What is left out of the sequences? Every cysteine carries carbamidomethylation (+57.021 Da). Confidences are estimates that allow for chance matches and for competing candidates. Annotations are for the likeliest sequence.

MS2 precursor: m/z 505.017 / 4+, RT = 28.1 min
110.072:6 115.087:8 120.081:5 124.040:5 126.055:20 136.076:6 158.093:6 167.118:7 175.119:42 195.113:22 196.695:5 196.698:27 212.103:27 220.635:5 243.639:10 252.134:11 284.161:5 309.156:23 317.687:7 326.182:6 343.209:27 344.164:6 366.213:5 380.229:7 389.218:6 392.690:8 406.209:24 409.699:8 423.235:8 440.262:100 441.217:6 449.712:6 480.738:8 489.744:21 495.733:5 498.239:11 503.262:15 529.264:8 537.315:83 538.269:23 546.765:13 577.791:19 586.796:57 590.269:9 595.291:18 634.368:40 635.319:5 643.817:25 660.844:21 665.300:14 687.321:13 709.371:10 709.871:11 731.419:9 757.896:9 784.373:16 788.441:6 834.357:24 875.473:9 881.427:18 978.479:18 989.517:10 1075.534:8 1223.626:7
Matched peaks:
- 175.119: y1
- 343.209: y3
- 440.262: y4
- 220.635: y4++
- 537.315: y5
- 634.368: y6
- 317.687: y6++
- 731.419: y7
- 366.213: y7++
- 788.441: y8
- 875.473: y9
- 989.517: y10
- 1223.626: y12
- 660.844: y13++
- 709.371: y14++
- 757.896: y15++
- 212.103: b3
- 309.156: b4
- 406.209: b5
- 503.262: b6
- 643.817: b14++
- 158.093: y1-NH3
- 326.182: y3-NH3
- 423.235: y4-NH3
- 167.118: internal-PP-CO
- 195.113: internal-PP
- 252.134: internal-GPP
- 389.218: internal-PPPP
- 590.269: internal-PPHNSG
- 110.072: imm(H)
- 709.871: y14++ isotope
Shortlist:
1. GGPPPPPPPPHNSGPPPPPAR (0.99)
PTMs: none | Molecular formula: C93H137N27O24 | Monoisotopic mass: 2016.0330 Da | Bonds covered: 16 of 20 | Neutral mass: 2016.039 Da

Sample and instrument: The sample analysed here came from Homo sapiens. Recorded for this sample: strain: HEK293; material: cells; fraction: 01. The protease used was trypsin. Tandem mass spectra were obtained by HCD.